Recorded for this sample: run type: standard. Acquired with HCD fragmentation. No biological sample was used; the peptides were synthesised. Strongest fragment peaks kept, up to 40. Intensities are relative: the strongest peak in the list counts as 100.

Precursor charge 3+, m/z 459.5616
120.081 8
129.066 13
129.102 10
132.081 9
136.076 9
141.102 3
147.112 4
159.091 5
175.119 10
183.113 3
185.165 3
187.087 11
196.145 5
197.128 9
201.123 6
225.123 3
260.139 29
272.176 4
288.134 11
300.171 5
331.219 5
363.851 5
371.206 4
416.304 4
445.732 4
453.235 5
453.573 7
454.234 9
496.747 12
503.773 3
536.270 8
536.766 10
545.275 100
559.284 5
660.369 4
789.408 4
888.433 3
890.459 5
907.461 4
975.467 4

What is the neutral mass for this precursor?
1375.663 Da. Working: subtract the proton mass 1.00728 from the m/z, then multiply by 3.

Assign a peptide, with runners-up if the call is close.
TWPSATSWERR
Match probability: 0.99

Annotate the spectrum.
545.28 = y9++, 260.14 = a2+, 496.75 = y8++, 288.13 = b2+, 175.12 = y1+, 536.77 = y9-NH3++, 536.27 = y9-H2O++, 331.22 = y2+, 363.85 = y9+++, 453.24 = y7++, 159.09 = immonium W, 975.47 = y8-NH3+, 888.43 = y7-NH3+